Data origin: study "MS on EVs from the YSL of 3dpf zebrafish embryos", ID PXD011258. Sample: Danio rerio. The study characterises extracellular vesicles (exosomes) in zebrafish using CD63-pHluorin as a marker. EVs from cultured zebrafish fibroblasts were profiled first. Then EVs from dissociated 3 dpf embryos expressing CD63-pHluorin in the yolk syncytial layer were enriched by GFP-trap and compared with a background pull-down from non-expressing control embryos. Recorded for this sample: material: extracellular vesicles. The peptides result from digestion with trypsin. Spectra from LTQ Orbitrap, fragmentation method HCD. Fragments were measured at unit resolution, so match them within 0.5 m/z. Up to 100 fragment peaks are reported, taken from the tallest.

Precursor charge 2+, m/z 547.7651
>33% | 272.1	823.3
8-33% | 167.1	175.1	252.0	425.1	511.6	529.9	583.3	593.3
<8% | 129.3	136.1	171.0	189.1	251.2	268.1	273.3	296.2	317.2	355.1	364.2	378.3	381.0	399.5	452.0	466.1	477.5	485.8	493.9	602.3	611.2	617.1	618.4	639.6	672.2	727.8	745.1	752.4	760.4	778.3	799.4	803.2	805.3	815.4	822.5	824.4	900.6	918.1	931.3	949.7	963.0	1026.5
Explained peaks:
y1 +R: 175.1
y2 +P: 272.1
y5 +VPD: 583.3
y7 +ES: 799.4
y8 +T: 900.6
b2 +H[+57.0215]T: 296.2
b3 +E: 425.1
b5 +SV: 611.2
b7 +PD: 823.3
y4-H2O: 466.1
b5-H2O: 593.3
b7-H2O: 805.3
a1: 167.1
a2: 268.1
b7 isotope: 824.4
First choice: H[+57.0215]TESVPDPR
How sure: 45%
Not ruled out: [+57.0215]-HTESVPDPR (prob. 40%)
Source protein: Calcium-transporting ATPase (atp2a1, Q642Z0)
Protein positions: 190-198